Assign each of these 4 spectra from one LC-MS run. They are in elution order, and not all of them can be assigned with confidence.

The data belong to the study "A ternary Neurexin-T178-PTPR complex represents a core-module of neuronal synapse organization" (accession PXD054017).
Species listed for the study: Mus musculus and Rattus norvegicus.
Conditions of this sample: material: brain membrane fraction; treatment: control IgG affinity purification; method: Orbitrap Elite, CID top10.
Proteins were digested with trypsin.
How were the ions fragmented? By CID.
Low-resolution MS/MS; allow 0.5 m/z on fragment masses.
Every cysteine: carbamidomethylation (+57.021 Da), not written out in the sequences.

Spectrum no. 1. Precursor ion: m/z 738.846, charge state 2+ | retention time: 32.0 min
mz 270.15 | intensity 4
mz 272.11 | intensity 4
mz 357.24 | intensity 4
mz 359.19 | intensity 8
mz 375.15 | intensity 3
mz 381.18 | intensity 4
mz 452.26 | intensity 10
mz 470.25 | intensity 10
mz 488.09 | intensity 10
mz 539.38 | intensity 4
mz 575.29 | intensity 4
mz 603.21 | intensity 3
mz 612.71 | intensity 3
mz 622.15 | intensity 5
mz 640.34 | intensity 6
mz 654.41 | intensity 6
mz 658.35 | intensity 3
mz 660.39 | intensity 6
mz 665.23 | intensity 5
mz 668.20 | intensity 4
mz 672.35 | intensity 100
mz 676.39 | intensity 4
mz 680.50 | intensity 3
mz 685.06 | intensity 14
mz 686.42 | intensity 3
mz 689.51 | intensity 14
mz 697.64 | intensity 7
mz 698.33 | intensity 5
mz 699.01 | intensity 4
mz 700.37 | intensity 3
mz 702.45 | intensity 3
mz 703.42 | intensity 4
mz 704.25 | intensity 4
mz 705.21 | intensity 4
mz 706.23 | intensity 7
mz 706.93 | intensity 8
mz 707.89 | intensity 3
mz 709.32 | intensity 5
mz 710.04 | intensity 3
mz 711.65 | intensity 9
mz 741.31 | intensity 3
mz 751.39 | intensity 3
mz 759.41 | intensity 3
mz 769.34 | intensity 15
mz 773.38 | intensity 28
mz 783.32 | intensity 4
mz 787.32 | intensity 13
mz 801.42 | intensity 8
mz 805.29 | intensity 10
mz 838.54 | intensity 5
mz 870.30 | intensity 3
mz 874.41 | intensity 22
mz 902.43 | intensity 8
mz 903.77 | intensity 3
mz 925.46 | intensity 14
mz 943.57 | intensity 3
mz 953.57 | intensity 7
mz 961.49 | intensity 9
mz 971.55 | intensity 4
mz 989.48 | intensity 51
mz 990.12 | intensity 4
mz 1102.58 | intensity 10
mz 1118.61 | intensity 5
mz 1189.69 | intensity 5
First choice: unidentified

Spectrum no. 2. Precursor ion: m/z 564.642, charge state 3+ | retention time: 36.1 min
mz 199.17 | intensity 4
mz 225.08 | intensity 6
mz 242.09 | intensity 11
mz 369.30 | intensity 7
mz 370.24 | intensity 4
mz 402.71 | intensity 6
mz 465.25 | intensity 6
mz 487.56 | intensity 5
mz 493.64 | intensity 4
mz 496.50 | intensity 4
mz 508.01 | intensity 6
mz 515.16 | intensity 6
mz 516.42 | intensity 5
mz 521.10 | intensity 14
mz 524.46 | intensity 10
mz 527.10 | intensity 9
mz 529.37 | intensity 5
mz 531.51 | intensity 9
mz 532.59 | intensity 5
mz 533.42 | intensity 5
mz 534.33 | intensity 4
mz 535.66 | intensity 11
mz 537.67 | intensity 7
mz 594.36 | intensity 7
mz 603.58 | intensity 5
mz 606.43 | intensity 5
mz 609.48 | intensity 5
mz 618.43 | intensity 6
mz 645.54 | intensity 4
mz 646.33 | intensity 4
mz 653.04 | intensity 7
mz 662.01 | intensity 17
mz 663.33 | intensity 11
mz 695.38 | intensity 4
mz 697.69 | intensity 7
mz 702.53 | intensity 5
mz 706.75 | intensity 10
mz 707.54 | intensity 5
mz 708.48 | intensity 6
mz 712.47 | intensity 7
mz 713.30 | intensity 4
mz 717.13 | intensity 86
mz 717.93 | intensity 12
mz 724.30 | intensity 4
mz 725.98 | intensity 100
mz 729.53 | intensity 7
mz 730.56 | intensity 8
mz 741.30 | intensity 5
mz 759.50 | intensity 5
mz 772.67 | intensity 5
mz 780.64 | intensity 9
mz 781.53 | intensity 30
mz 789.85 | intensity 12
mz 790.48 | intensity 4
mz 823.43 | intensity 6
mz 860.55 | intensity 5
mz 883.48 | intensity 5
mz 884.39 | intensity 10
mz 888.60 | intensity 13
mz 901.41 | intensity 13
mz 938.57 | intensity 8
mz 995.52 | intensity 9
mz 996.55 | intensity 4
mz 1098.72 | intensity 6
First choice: LQQSHPLS[Formyl]ASQIQVK [tentative, 50%]; LQQSHPLSAS[Formyl]QIQVK [tentative, 40%]
These differ only in where the modification sits.
Peak identities (top candidate):
mz 199.17 | intensity 4 | ion none
mz 225.08 | intensity 6 | ion b2-NH3
mz 242.09 | intensity 11 | ion b2
mz 369.30 | intensity 7 | ion none
mz 370.24 | intensity 4 | ion none
mz 402.71 | intensity 6 | ion b7++
mz 465.25 | intensity 6 | ion none
mz 487.56 | intensity 5 | ion none
mz 493.64 | intensity 4 | ion none
mz 496.50 | intensity 4 | ion none
mz 508.01 | intensity 6 | ion none
mz 515.16 | intensity 6 | ion none
mz 516.42 | intensity 5 | ion none
mz 521.10 | intensity 14 | ion y14-H2O+++
mz 524.46 | intensity 10 | ion none
mz 527.10 | intensity 9 | ion y14+++
mz 529.37 | intensity 5 | ion none
mz 531.51 | intensity 9 | ion none
mz 532.59 | intensity 5 | ion none
mz 533.42 | intensity 5 | ion none
mz 534.33 | intensity 4 | ion none
mz 535.66 | intensity 11 | ion none
mz 537.67 | intensity 7 | ion none
mz 594.36 | intensity 7 | ion none
mz 603.58 | intensity 5 | ion none
mz 606.43 | intensity 5 | ion none
mz 609.48 | intensity 5 | ion none
mz 618.43 | intensity 6 | ion y11++
mz 645.54 | intensity 4 | ion none
mz 646.33 | intensity 4 | ion none
mz 653.04 | intensity 7 | ion none
mz 662.01 | intensity 17 | ion y12++
mz 663.33 | intensity 11 | ion a6
mz 695.38 | intensity 4 | ion none
mz 697.69 | intensity 7 | ion none
mz 702.53 | intensity 5 | ion y6
mz 706.75 | intensity 10 | ion none
mz 707.54 | intensity 5 | ion none
mz 708.48 | intensity 6 | ion none
mz 712.47 | intensity 7 | ion none
mz 713.30 | intensity 4 | ion none
mz 717.13 | intensity 86 | ion y13-H2O++
mz 717.93 | intensity 12 | ion none
mz 724.30 | intensity 4 | ion none
mz 725.98 | intensity 100 | ion y13++
mz 729.53 | intensity 7 | ion none
mz 730.56 | intensity 8 | ion none
mz 741.30 | intensity 5 | ion none
mz 759.50 | intensity 5 | ion none
mz 772.67 | intensity 5 | ion none
mz 780.64 | intensity 9 | ion none
mz 781.53 | intensity 30 | ion none
mz 789.85 | intensity 12 | ion y14++
mz 790.48 | intensity 4 | ion none
mz 823.43 | intensity 6 | ion none
mz 860.55 | intensity 5 | ion none
mz 883.48 | intensity 5 | ion none
mz 884.39 | intensity 10 | ion none
mz 888.60 | intensity 13 | ion y8
mz 901.41 | intensity 13 | ion b8-H2O
mz 938.57 | intensity 8 | ion none
mz 995.52 | intensity 9 | ion none
mz 996.55 | intensity 4 | ion none
mz 1098.72 | intensity 6 | ion y10

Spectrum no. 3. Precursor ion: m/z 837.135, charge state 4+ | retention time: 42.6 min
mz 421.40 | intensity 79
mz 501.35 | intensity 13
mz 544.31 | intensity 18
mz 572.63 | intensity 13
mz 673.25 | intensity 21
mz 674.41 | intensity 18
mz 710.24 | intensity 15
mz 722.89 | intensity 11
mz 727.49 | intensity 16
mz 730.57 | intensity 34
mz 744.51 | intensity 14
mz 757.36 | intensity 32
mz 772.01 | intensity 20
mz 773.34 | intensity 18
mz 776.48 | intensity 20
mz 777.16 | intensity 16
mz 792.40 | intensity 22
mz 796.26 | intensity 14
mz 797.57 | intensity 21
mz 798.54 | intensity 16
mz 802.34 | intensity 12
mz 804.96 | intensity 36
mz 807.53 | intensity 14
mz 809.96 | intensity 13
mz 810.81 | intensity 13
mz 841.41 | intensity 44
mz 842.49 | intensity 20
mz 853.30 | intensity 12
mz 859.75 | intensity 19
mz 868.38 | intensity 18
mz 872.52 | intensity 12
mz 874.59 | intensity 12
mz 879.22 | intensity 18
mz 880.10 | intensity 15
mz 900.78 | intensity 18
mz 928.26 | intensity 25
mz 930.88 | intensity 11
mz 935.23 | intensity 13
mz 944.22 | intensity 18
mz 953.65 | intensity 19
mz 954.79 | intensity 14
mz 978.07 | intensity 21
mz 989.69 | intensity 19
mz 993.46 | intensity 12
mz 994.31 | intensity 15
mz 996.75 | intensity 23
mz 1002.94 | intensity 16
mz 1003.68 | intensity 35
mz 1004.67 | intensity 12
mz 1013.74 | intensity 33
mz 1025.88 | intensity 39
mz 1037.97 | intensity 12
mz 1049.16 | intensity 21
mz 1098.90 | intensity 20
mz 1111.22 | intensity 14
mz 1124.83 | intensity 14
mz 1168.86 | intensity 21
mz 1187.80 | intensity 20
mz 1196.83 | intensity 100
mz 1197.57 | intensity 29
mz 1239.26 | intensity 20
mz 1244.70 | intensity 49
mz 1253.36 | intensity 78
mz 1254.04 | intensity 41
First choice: VSEEAESQQWDTSKGDQVSQN[Deamidated]GLPAEQGSPR [tentative, 60%]; VSEEAESQQWDTSKGDQVSQ[Deamidated]NGLPAEQGSPR [speculative, 10%]; VSEEAESQQ[Deamidated]WDTSKGDQVSQNGLPAEQGSPR [speculative, 10%]; VSEEAESQ[Deamidated]QWDTSKGDQVSQNGLPAEQGSPR [speculative, 5%]
These differ only in where the modification sits.
Peak identities (top candidate):
mz 421.40 | intensity 79 | ion y8++
mz 501.35 | intensity 13 | ion none
mz 544.31 | intensity 18 | ion y5
mz 572.63 | intensity 13 | ion none
mz 673.25 | intensity 21 | ion y6
mz 674.41 | intensity 18 | ion none
mz 710.24 | intensity 15 | ion none
mz 722.89 | intensity 11 | ion none
mz 727.49 | intensity 16 | ion none
mz 730.57 | intensity 34 | ion none
mz 744.51 | intensity 14 | ion y7
mz 757.36 | intensity 32 | ion none
mz 772.01 | intensity 20 | ion none
mz 773.34 | intensity 18 | ion none
mz 776.48 | intensity 20 | ion none
mz 777.16 | intensity 16 | ion none
mz 792.40 | intensity 22 | ion none
mz 796.26 | intensity 14 | ion none
mz 797.57 | intensity 21 | ion none
mz 798.54 | intensity 16 | ion none
mz 802.34 | intensity 12 | ion none
mz 804.96 | intensity 36 | ion none
mz 807.53 | intensity 14 | ion none
mz 809.96 | intensity 13 | ion none
mz 810.81 | intensity 13 | ion none
mz 841.41 | intensity 44 | ion y8
mz 842.49 | intensity 20 | ion none
mz 853.30 | intensity 12 | ion none
mz 859.75 | intensity 19 | ion none
mz 868.38 | intensity 18 | ion none
mz 872.52 | intensity 12 | ion none
mz 874.59 | intensity 12 | ion none
mz 879.22 | intensity 18 | ion none
mz 880.10 | intensity 15 | ion none
mz 900.78 | intensity 18 | ion none
mz 928.26 | intensity 25 | ion none
mz 930.88 | intensity 11 | ion none
mz 935.23 | intensity 13 | ion y18++
mz 944.22 | intensity 18 | ion none
mz 953.65 | intensity 19 | ion b17++
mz 954.79 | intensity 14 | ion none
mz 978.07 | intensity 21 | ion none
mz 989.69 | intensity 19 | ion none
mz 993.46 | intensity 12 | ion y10-H2O
mz 994.31 | intensity 15 | ion none
mz 996.75 | intensity 23 | ion none
mz 1002.94 | intensity 16 | ion b18++
mz 1003.68 | intensity 35 | ion none
mz 1004.67 | intensity 12 | ion none
mz 1013.74 | intensity 33 | ion none
mz 1025.88 | intensity 39 | ion none
mz 1037.97 | intensity 12 | ion none
mz 1049.16 | intensity 21 | ion none
mz 1098.90 | intensity 20 | ion none
mz 1111.22 | intensity 14 | ion none
mz 1124.83 | intensity 14 | ion none
mz 1168.86 | intensity 21 | ion none
mz 1187.80 | intensity 20 | ion none
mz 1196.83 | intensity 100 | ion b22++
mz 1197.57 | intensity 29 | ion none
mz 1239.26 | intensity 20 | ion none
mz 1244.70 | intensity 49 | ion none
mz 1253.36 | intensity 78 | ion b23++
mz 1254.04 | intensity 41 | ion none

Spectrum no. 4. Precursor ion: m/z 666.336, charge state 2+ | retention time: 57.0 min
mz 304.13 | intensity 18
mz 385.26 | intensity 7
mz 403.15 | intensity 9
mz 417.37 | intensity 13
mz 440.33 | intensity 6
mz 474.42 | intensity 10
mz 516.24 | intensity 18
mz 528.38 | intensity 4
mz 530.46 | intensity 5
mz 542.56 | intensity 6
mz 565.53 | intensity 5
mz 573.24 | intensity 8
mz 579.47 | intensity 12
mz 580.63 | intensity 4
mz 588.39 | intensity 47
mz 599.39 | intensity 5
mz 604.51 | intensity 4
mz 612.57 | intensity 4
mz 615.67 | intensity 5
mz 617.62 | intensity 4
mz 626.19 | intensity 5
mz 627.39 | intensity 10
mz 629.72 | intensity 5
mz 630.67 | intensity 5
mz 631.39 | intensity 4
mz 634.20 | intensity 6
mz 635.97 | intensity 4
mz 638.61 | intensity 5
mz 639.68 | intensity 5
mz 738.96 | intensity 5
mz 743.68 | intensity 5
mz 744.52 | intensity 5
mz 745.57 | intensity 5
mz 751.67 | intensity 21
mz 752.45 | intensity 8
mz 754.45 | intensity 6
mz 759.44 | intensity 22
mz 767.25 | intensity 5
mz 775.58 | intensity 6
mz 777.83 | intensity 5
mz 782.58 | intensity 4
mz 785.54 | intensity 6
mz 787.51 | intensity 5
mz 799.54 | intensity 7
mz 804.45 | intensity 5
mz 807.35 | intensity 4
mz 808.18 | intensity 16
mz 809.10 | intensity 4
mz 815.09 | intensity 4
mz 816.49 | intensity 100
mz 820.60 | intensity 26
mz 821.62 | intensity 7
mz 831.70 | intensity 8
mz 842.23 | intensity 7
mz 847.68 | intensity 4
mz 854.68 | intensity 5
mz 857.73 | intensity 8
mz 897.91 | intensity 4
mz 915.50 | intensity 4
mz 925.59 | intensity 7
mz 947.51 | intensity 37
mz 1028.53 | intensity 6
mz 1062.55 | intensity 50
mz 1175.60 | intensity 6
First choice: GVIDMGNS[Formyl]LIER [good, 85%]
Elemental formula: C55H94N16O20S; Theoretical neutral mass: 1330.6551 Da
Peak identities:
mz 304.13 | intensity 18 | ion y2
mz 385.26 | intensity 7 | ion b4
mz 403.15 | intensity 9 | ion none
mz 417.37 | intensity 13 | ion y3
mz 440.33 | intensity 6 | ion none
mz 474.42 | intensity 10 | ion y8++
mz 516.24 | intensity 18 | ion b5
mz 528.38 | intensity 4 | ion none
mz 530.46 | intensity 5 | ion y4
mz 542.56 | intensity 6 | ion none
mz 565.53 | intensity 5 | ion none
mz 573.24 | intensity 8 | ion b6
mz 579.47 | intensity 12 | ion y10-H2O++
mz 580.63 | intensity 4 | ion none
mz 588.39 | intensity 47 | ion y10++
mz 599.39 | intensity 5 | ion none
mz 604.51 | intensity 4 | ion none
mz 612.57 | intensity 4 | ion none
mz 615.67 | intensity 5 | ion none
mz 617.62 | intensity 4 | ion none
mz 626.19 | intensity 5 | ion none
mz 627.39 | intensity 10 | ion y5-H2O
mz 629.72 | intensity 5 | ion none
mz 630.67 | intensity 5 | ion none
mz 631.39 | intensity 4 | ion none
mz 634.20 | intensity 6 | ion none
mz 635.97 | intensity 4 | ion none
mz 638.61 | intensity 5 | ion none
mz 639.68 | intensity 5 | ion none
mz 738.96 | intensity 5 | ion none
mz 743.68 | intensity 5 | ion none
mz 744.52 | intensity 5 | ion none
mz 745.57 | intensity 5 | ion none
mz 751.67 | intensity 21 | ion none
mz 752.45 | intensity 8 | ion none
mz 754.45 | intensity 6 | ion none
mz 759.44 | intensity 22 | ion y6
mz 767.25 | intensity 5 | ion none
mz 775.58 | intensity 6 | ion none
mz 777.83 | intensity 5 | ion none
mz 782.58 | intensity 4 | ion none
mz 785.54 | intensity 6 | ion none
mz 787.51 | intensity 5 | ion none
mz 799.54 | intensity 7 | ion none
mz 804.45 | intensity 5 | ion none
mz 807.35 | intensity 4 | ion none
mz 808.18 | intensity 16 | ion none
mz 809.10 | intensity 4 | ion none
mz 815.09 | intensity 4 | ion none
mz 816.49 | intensity 100 | ion y7
mz 820.60 | intensity 26 | ion none
mz 821.62 | intensity 7 | ion none
mz 831.70 | intensity 8 | ion none
mz 842.23 | intensity 7 | ion none
mz 847.68 | intensity 4 | ion none
mz 854.68 | intensity 5 | ion none
mz 857.73 | intensity 8 | ion none
mz 897.91 | intensity 4 | ion none
mz 915.50 | intensity 4 | ion b9
mz 925.59 | intensity 7 | ion none
mz 947.51 | intensity 37 | ion y8
mz 1028.53 | intensity 6 | ion b10
mz 1062.55 | intensity 50 | ion y9
mz 1175.60 | intensity 6 | ion y10